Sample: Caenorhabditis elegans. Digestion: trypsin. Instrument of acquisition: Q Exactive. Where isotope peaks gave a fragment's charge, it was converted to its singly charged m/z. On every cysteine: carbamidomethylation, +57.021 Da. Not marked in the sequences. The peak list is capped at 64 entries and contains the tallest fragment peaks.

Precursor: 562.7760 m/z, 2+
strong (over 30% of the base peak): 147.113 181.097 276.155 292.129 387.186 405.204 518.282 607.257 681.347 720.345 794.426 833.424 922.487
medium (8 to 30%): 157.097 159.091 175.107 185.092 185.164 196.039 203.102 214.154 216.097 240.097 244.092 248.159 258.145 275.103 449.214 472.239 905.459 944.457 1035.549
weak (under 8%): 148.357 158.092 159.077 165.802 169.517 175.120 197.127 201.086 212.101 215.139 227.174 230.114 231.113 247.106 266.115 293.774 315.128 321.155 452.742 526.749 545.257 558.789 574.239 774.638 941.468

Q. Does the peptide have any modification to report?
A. No reportable modification.

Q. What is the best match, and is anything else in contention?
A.
- YQILSDEEK 99%

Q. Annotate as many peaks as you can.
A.
147.113,y_1+
276.155,y_2+
607.257,y_5+
833.424,y_7+
292.129,b_2+
258.145,y_2-H2O+
387.186,y_3-H2O+
944.457,y_8-NH3+
472.239,y_8-H2O++
275.103,b_2-NH3+
227.174,IL internal

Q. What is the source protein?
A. J domain-containing protein (dnj-23, Q22751), residues 67 to 75.

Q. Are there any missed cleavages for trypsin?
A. Missed cleavages: none.

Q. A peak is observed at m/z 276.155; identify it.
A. m/z 276.155 is due to y_2+, that is, the last 2 residues (EK), charge 1+.